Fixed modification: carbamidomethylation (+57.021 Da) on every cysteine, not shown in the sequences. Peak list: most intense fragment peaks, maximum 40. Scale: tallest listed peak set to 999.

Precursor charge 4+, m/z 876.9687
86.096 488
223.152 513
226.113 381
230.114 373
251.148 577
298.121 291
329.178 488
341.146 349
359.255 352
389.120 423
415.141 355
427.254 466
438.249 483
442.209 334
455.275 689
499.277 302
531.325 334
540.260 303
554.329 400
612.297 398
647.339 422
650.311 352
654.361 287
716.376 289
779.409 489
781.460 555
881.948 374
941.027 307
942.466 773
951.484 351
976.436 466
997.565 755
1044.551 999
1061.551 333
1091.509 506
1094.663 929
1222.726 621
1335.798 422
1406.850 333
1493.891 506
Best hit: AVGNIVTGDDIQTQVILNCSALQSLLHLLSSPK
How sure: 0.90
Not ruled out: -
Theoretical neutral mass: 3503.8658 Da | Precursor mass error: -5.7 ppm | Bonds covered: 11 of 32 | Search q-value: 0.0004 | Source protein: Importin subunit alpha-5 (KPNA1, P52294) | Position in protein: 319-351 | Neutral mass: 3503.846 Da
Assigned peaks:
1094.663 y10
942.466 b10
997.565 y18++
1222.726 y11
781.460 y7
1493.891 y14
86.096 imm L/I
1335.798 y12
554.329 b6
531.325 y5
1406.850 y13
941.027 y17++

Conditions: This one is from Homo sapiens. Deep one-shot shotgun proteome profiling of an adult human dermal fibroblast cell line using a two-meter monolithic silica C18 capillary column without prefractionation. Triplicate measurements were merged to build a customised protein database for a project on iPS cells. Cleaved with trypsin. The mass spectrometer was TripleTOF 5600.